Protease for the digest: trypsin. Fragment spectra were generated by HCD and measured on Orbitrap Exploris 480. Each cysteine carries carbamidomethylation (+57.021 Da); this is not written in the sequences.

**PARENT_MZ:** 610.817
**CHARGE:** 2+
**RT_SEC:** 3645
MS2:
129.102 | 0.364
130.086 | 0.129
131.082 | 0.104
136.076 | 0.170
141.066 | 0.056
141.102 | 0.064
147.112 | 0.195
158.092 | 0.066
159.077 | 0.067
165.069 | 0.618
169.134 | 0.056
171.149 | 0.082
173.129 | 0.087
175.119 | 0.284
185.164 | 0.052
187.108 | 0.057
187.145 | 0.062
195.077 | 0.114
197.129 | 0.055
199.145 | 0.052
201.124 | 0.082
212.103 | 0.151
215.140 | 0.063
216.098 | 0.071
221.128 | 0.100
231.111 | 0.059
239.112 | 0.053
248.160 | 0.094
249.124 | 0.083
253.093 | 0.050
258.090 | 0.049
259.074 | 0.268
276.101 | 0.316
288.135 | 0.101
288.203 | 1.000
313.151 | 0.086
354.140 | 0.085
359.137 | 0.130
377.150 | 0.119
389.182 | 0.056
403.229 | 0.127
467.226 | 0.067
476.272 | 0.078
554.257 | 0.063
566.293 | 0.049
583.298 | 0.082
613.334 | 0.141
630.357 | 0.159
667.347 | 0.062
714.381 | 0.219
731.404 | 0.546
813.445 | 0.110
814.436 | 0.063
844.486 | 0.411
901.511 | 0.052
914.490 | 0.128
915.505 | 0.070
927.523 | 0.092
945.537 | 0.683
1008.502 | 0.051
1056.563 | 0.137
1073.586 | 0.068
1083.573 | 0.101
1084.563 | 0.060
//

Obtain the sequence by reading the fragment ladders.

From precursor m/z 610.817 and charge 2+, the neutral mass comes to 1219.619 Da.

The y series goes from the C-terminus, and its starting value is water plus a proton (19.018):
y1 175.119: +156.101 = R
y2 288.203: +113.084 = L/I
y3 403.229: +115.026 = D
y5 630.357: +227.128 = perhaps A + R, or L/I + N, or Q + V (order unknown)
y6 731.404: +101.047 = T
y7 844.486: +113.082 = L/I
y8 945.537: +101.051 = T
y9 1073.586: +128.049 = Q
From the last y ion up to MH+: 147.04 = M(+15.99)

b ladder from the N-terminus, baseline proton = 1.007:
b2 276.101: +275.094 = perhaps M(+15.99) + Q (order unknown)
b3 377.150: +101.049 = T

What the steps support is M[Oxidation]QTLT[gap 227.128]DLR; they leave the rest open. L = Leu or Ile.

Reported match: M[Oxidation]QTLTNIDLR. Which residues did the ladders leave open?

227.128: NI, 227.127 by calculation
Its calculated mass is 1219.623 Da, and the precursor gives 1219.619.

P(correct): 99%
Interpreted peaks: 158.092 is y(1)-17, 175.119 is y(1), 187.145 is internal TL-28, 197.129 is internal TL-18, 212.103 is b(2)-64, 215.140 is internal TL, 216.098 is internal TN, 258.090 is b(2)-18, 259.074 is b(2)-17, 276.101 is b(2), 288.203 is y(2), 313.151 is b(3)-64, 359.137 is b(3)-18, 377.150 is b(3), 403.229 is y(3), 613.334 is y(5)-17, 630.357 is y(5), 714.381 is y(6)-17, 731.404 is y(6), 844.486 is y(7), 927.523 is y(8)-18, 945.537 is y(8), 1056.563 is y(9)-17, 1073.586 is y(9)